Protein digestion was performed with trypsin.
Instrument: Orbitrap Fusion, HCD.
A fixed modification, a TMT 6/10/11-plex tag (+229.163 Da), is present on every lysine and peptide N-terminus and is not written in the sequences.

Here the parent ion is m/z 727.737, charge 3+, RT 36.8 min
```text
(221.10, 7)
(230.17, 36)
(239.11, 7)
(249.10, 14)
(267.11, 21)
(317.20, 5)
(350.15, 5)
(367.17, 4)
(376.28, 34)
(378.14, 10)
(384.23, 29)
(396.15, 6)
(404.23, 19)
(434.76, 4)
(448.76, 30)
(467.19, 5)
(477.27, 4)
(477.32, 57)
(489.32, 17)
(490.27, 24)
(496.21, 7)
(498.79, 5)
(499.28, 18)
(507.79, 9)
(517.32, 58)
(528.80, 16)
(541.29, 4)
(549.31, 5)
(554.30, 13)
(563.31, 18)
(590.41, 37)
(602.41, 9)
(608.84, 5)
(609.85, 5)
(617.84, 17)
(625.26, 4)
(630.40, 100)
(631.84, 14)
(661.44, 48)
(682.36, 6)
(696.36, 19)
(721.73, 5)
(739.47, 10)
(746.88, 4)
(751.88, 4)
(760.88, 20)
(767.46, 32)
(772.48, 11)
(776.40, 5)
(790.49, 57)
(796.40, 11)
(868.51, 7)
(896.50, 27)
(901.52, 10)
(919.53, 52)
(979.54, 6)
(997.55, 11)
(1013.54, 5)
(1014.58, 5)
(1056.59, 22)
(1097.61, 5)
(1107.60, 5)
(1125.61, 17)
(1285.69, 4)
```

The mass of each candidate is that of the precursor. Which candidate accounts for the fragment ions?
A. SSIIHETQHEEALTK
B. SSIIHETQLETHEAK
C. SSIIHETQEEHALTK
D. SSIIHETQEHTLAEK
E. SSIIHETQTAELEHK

A; SSIIHETQHEEALTK. Matching b and y ions: 26 for A, 17 for B, 22 for C, 20 for D and 17 for E.

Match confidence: 99%
Peak identities:
y1 +K 376.28
y2 +T 477.32
y3 +L 590.41
y4 +A 661.44
y5 +E 790.49
y6 +E 919.53
y7 +H 1056.59
y7++ 528.80
y9 +TQ 1285.69
y11++ +HE 776.40
b1 +S 317.20
b2 +S 404.23
b3 +I 517.32
b4 +I 630.40
b5 +H 767.46
b5++ 384.23
b6 +E 896.50
b6++ 448.76
b7 +T 997.55
b7++ 499.28
b8 +Q 1125.61
b8++ 563.31
b9++ +H 631.84
b10++ +E 696.36
b11++ +E 760.88
b12++ +A 796.40
y5-H2O 772.48
y6-H2O 901.52
b7-H2O 979.54
b7-H2O++ 490.27
b8-H2O 1107.60
b8-H2O++ 554.30
b11-H2O++ 751.88
a3 489.32
a4 602.41
a5 739.47
a6 868.51
a8 1097.61
parent-H2O+++ 721.73
int. HE-CO 239.11
int. HE-H2O 249.10
int. HE 267.11
int. TQH 367.17
int. HEE-H2O 378.14
int. HEE 396.15
int. HEEA 467.19
int. HETQ 496.21
intact tag 230.17